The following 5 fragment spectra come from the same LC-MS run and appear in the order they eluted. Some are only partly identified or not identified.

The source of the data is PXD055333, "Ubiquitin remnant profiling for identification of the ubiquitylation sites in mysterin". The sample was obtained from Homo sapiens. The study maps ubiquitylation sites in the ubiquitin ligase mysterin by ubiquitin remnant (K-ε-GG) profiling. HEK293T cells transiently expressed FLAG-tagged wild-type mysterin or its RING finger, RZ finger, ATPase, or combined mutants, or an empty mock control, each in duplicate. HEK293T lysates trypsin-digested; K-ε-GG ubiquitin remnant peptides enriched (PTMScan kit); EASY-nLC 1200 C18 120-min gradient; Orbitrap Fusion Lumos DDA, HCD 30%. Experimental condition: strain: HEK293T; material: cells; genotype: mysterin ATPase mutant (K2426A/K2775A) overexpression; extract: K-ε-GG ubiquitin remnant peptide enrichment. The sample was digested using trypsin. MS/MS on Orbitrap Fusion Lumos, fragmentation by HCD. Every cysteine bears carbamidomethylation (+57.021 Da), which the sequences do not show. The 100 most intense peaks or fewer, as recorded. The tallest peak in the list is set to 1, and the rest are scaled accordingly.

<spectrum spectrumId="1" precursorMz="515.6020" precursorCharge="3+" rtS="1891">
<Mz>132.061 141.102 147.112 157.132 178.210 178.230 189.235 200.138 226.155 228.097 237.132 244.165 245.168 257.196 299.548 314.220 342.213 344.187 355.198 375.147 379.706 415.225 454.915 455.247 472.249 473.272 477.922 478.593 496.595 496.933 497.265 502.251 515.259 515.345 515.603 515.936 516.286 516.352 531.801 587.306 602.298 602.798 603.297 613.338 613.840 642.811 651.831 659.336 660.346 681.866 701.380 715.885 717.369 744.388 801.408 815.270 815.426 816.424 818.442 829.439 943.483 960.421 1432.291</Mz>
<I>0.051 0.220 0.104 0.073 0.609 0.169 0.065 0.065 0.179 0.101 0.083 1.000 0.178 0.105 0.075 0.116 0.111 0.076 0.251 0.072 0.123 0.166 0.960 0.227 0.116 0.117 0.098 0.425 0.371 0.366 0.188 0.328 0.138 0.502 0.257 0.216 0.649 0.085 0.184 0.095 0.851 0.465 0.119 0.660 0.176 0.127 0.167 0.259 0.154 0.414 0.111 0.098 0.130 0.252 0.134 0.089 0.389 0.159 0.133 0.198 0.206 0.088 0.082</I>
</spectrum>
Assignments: [(147.112, "y1"), (244.165, "y2"), (502.251, "y4"), (744.388, "y5"), (815.426, "y6"), (943.483, "y8"), (472.249, "y8^2"), (473.272, "b5"), (659.336, "b7"), (801.408, "b9"), (226.155, "y2-H2O"), (355.198, "y3-H2O"), (642.811, "b12-NH3^2"), (515.603, "precursor^3"), (245.168, "y2 isotope"), (515.936, "precursor^3 isotope"), (816.424, "y6 isotope")]
Rank 1: KVSSAEGAAK[GG]EEPK (high) or K[GG]VSSAEGAAKEEPK (very low)
The site of the modification is ambiguous.
Calculated mass: 1543.7842 Da; Precursor error: -0.0 ppm; Cleavages seen: 8 of 13; Neutral mass: 1543.784 Da

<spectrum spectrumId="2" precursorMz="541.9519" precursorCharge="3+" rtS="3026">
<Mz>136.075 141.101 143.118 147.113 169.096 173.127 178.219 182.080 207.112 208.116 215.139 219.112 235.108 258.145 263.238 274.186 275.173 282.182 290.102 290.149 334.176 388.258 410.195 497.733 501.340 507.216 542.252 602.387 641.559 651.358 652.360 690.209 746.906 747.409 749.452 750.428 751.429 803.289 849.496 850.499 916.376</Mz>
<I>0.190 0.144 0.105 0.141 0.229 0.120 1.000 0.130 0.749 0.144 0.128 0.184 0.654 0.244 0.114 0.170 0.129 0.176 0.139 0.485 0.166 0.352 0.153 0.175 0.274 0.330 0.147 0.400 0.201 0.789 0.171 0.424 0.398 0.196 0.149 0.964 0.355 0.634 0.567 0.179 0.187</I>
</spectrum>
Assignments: [(147.113, "y1"), (275.173, "y2"), (388.258, "y3"), (501.340, "y4"), (602.387, "y5"), (749.452, "y6"), (746.906, "y11^2"), (258.145, "y2-NH3"), (747.409, "y11^2 isotope")]
Rank 1: MK[GG]EEKDFTILQK (moderate) or MKEEK[GG]DFTILQK (very low)
The site of the modification is ambiguous.
Neutral mass: 1622.834 Da

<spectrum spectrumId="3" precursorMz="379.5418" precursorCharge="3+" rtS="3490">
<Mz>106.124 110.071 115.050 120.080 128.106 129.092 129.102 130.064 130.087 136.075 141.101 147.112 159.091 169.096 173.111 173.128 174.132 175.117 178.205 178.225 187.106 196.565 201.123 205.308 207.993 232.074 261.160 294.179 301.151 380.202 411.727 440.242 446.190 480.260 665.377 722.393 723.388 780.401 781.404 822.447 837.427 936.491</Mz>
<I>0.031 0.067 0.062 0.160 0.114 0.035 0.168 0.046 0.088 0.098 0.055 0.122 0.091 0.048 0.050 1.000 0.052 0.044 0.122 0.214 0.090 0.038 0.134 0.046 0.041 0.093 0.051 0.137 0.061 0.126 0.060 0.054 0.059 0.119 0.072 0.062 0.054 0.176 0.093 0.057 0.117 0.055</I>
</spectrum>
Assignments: [(147.112, "y1"), (294.179, "y2"), (480.260, "y3"), (722.393, "y4"), (837.427, "y5"), (936.491, "y6"), (201.123, "b2"), (129.102, "y1-H2O"), (130.087, "y1-NH3"), (173.128, "a2"), (120.080, "imm(F)"), (159.091, "imm(W)"), (174.132, "a2 isotope")]
Rank 1: TVVDK[GG]WFK (very high)
Calculated mass: 1135.6026 Da; Precursor error: +0.9 ppm; Cleavages seen: 6 of 7; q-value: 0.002; Neutral mass: 1135.604 Da

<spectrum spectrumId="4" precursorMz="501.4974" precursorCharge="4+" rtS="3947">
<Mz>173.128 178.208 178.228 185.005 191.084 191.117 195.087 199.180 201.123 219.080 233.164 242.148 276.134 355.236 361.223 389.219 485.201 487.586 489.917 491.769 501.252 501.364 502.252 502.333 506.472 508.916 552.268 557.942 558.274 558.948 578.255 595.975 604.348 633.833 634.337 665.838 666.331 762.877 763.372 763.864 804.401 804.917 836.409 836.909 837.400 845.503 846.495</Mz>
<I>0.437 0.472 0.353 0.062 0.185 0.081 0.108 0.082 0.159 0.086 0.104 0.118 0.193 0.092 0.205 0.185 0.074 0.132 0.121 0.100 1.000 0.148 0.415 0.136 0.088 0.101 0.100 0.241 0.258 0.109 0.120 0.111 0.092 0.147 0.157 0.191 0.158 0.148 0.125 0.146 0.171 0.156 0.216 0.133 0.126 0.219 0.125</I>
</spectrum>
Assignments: [(604.348, "y5"), (845.503, "y8"), (491.769, "y9^2"), (665.838, "y13^2"), (489.917, "y14^3"), (762.877, "y15^2"), (508.916, "y15^3"), (836.409, "y16^2"), (557.942, "y16^3"), (219.080, "b2"), (633.833, "y13-CH4SO^2"), (191.084, "a2"), (242.148, "internal GAL"), (355.236, "internal GALI"), (558.274, "y16^3 isotope"), (634.337, "y13-CH4SO^2 isotope"), (836.909, "y16^2 isotope")]
Rank 1: MSIFGHSM[Oxidation]GGHGALICALK (high)
Calculated mass: 2001.9587 Da; Precursor error: +0.9 ppm; Cleavages seen: 8 of 18; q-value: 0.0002; Neutral mass: 2001.960 Da

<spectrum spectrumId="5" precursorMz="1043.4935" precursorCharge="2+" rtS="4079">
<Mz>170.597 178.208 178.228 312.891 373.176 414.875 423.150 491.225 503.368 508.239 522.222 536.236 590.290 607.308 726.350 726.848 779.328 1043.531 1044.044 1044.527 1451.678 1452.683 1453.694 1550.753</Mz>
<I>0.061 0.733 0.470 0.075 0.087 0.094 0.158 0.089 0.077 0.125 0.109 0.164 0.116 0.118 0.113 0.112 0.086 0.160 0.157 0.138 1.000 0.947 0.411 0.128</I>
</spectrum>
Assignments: [(779.328, "y6"), (1451.678, "y11"), (726.350, "y11^2"), (1550.753, "y12"), (423.150, "b4"), (536.236, "b5"), (508.239, "a5"), (726.848, "y11^2 isotope"), (1452.683, "y11 isotope"), (1453.694, "y11 2nd isotope")]
Rank 1: YGSDIVPFSK[GG]VDEEQMK (high)
Calculated mass: 2084.9725 Da; Precursor error: -0.0 ppm; Cleavages seen: 4 of 16; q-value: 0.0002; Neutral mass: 2084.972 Da